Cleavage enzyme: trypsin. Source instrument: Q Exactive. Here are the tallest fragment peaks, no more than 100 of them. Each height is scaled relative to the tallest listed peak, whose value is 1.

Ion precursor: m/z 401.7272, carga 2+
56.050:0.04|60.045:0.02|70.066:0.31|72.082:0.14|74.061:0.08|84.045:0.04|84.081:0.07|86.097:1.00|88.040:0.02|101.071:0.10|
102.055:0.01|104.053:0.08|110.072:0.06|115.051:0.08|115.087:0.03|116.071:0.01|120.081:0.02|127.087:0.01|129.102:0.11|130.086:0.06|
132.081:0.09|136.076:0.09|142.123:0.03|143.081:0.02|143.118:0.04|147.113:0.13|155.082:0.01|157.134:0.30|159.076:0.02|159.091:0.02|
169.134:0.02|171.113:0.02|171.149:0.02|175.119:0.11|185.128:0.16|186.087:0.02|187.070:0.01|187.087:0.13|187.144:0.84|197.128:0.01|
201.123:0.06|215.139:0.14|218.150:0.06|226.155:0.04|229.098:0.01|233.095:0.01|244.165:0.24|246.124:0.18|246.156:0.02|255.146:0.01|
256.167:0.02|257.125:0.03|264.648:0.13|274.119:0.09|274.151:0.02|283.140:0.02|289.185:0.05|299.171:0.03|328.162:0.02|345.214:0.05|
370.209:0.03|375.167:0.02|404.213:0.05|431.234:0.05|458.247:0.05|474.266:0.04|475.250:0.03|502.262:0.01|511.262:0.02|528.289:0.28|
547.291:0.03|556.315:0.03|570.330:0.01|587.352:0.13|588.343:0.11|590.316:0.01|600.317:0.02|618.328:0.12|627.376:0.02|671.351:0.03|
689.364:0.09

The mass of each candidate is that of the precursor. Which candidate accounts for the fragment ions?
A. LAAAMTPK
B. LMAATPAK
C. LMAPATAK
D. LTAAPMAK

The answer is A. The b and y ion matches total 10 for A, 3 for B, 3 for C and 4 for D.

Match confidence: 99%
Fragment annotation: y1 (147.113), y2 (244.165), y3 (345.214), y5 (547.291), y5^2 (274.151), y6 (618.328), y7 (689.364), b2 (185.128), b3 (256.167), b5 (458.247), y1-H2O (129.102), y1-NH3 (130.086), y2-H2O (226.155), y6-H2O (600.317), y7-H2O (671.351), a2 (157.134), int(AAMT) (375.167), imm. P (70.066), imm. T (74.061), imm. K-NH3 (84.081), imm. L/I (86.097), imm. M (104.053)